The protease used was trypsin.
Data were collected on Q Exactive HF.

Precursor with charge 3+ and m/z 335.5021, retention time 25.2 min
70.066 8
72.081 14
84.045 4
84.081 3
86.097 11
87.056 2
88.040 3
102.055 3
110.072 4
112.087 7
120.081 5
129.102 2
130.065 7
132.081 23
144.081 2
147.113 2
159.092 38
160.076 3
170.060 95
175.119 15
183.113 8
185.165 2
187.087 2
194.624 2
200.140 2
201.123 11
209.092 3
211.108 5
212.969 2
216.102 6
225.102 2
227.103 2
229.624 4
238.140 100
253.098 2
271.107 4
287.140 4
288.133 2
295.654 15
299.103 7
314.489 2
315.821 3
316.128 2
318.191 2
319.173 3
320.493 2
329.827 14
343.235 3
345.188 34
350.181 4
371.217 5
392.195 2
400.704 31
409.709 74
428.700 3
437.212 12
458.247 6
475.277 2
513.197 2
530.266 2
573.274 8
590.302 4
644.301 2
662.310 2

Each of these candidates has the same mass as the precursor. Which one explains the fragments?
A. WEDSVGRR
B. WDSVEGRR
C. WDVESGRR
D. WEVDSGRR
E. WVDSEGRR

Option D: WEVDSGRR.

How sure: very high, 99%
Interpreted peaks: 72.081 (immonium V), 84.045 (immonium E-H2O), 88.040 (immonium D), 102.055 (immonium E), 112.087 (immonium R-NH3), 159.092 (immonium W), 175.119 (y1), 194.624 (y3²⁺), 229.624 (y4-NH3²⁺), 238.140 (y4²⁺), 287.140 (y5-NH3²⁺), 288.133 (a2), 295.654 (y5²⁺), 316.128 (b2), 329.827 (precursor-NH3³⁺), 345.188 (y6²⁺), 371.217 (y3-NH3), 400.704 (y7-H2O²⁺), 409.709 (y7²⁺), 458.247 (y4-NH3), 475.277 (y4), 573.274 (y5-NH3), 590.302 (y5)